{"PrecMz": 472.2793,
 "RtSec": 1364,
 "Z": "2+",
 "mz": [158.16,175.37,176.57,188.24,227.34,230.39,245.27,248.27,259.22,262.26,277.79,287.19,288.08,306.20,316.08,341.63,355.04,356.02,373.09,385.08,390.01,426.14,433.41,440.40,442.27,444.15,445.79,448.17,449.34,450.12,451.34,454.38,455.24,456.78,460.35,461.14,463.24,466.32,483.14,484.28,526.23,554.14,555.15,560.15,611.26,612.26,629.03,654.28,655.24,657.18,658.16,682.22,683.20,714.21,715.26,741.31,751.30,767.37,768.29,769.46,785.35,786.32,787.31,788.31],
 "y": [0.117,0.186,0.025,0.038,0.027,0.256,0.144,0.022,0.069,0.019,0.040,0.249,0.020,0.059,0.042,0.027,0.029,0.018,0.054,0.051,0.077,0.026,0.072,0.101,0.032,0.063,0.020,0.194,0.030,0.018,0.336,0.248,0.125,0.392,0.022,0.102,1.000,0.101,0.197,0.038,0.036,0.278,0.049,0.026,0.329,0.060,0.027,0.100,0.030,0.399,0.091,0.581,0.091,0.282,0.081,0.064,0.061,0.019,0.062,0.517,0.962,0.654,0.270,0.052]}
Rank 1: [TMT6plex]-GPVAGASR (0.99)
Modified residues: a TMT 6/10/11-plex tag on the N-terminus; Molecular formula: C37[13C]4H71N12[15N]O12; Theoretical neutral mass: 942.5450 Da; Backbone bonds with an ion: 7 of 7; Source protein: Elongation factor 1-delta (EEF1D, P29692); Position in protein: 31-38; Specificity: one end was not made by the enzyme; Order taken from the database: none
Labelled peaks:
- a1, 259.22
- b1, 287.19
- y3-17, 316.08
- y4-17, 373.09
- y4, 390.01
- y5-17, 444.15
- y5, 461.14
- p-18^2, 463.24
- b3, 483.14
- b3 M+1, 484.28
- a4, 526.23
- b4, 554.14
- b4 M+1, 555.15
- y6, 560.15
- b5, 611.26
- b5 M+1, 612.26
- a6, 654.28
- y7, 657.18
- y7 M+1, 658.16
- b6, 682.22
- b6 M+1, 683.20
- a7, 741.31
- b7-18, 751.30
- b7, 769.46

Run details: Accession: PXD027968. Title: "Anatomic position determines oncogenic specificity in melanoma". Organism: Homo sapiens. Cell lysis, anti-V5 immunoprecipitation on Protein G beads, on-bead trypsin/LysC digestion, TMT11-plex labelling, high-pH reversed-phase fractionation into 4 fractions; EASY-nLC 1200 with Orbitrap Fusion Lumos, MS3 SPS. Cleavage enzyme: trypsin. Which instrument and fragmentation? Orbitrap Fusion Lumos and CID. Expect fragment mass errors of up to 0.5 m/z.